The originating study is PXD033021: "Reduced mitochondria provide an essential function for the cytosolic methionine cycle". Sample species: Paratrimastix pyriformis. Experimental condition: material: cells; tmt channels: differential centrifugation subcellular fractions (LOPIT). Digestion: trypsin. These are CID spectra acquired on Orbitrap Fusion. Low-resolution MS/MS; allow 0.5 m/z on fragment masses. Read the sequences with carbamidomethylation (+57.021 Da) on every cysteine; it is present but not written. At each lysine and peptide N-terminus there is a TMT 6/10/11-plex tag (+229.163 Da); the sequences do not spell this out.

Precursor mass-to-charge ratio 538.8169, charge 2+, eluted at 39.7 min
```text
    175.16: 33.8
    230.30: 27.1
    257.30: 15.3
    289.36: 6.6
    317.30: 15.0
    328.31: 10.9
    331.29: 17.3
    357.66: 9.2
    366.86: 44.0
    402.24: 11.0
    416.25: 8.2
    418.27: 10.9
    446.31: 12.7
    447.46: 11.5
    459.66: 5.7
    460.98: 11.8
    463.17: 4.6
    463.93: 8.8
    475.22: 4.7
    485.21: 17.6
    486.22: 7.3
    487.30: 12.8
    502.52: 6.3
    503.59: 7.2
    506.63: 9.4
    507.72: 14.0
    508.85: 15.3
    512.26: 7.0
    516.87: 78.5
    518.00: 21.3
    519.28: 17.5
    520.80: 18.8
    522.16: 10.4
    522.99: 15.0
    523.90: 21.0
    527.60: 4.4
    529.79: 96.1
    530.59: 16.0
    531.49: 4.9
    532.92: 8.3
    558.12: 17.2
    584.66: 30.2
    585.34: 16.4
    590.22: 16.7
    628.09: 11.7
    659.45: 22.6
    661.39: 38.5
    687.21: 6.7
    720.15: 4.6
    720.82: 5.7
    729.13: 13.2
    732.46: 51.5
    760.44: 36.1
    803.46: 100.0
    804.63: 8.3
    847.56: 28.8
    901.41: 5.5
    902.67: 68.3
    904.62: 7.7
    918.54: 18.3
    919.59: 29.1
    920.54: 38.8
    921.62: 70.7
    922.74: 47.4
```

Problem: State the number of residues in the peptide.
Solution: The peptide is 9 residues long.

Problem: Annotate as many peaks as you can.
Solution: 175.16 is y1; 416.25 is y4; 487.30 is y5; 659.45 is y7; 760.44 is y8; 317.30 is b1; 418.27 is b2; 519.28 is b3; 590.22 is b4; 661.39 is b5; 732.46 is b6; 803.46 is b7; 902.67 is b8; 289.36 is a1; 529.79 is prec-H2O^2; 804.63 is b7 iso1

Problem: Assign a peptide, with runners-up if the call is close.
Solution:
1) STTAAAAVR	0.99

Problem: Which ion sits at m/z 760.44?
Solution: The identity of the m/z 760.44 peak is y8: the last 8 residues (TTAAAAVR), charge 1+.